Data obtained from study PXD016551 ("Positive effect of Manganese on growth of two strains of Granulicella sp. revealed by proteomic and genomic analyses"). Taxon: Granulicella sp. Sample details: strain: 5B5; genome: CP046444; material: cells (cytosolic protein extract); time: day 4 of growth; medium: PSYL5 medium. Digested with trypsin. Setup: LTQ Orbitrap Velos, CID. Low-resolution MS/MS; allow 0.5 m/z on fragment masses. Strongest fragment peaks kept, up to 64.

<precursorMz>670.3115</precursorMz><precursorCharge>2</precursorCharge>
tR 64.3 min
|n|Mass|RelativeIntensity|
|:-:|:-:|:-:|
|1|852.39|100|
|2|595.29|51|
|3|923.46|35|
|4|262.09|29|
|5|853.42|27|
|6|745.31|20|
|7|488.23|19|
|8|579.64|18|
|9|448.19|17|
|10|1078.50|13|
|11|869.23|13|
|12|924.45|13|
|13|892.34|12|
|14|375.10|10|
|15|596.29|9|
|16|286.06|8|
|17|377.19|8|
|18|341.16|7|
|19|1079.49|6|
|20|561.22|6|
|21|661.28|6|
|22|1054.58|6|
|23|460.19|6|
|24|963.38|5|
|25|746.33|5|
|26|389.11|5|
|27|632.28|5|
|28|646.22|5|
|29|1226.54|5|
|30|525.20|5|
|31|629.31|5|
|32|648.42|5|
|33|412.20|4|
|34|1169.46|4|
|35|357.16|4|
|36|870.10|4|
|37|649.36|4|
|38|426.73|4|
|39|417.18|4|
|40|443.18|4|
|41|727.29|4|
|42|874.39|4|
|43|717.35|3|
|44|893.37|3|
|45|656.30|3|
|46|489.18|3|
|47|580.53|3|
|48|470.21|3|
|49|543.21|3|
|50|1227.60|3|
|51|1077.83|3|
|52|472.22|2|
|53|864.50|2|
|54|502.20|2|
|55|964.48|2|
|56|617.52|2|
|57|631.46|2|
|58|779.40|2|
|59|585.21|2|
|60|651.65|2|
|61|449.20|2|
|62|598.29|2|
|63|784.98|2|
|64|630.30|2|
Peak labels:
852.39: y7
595.29: y5
923.46: y8
262.09: y2
853.42: y7 13C
745.31: b7
488.23: b5
448.19: y4
1078.50: b10
924.45: y8 13C
892.34: b8
596.29: y5 13C
286.06: b3
377.19: y3
1079.49: b10 13C
661.28: precursor-H2O++
1054.58: y9
460.19: a5
963.38: b9
746.33: b7 13C
389.11: a4
1226.54: y11
1169.46: y10
426.73: y7++
417.18: b4
727.29: b7-H2O
874.39: b8-H2O
717.35: a7
893.37: b8 13C
656.30: b6-H2O
489.18: b5 13C
470.21: b5-H2O
1227.60: y11 13C
964.48: b9 13C
585.21: y10++
449.20: y4 13C
Suggested sequence: IGDMAWAFADSR - 99%
Explained intensity: 78%
Backbone bonds with an ion: 9 of 11
Precursor neutral mass: 1338.608 Da
Residues the ladder does not order: W6-A7, S11-R12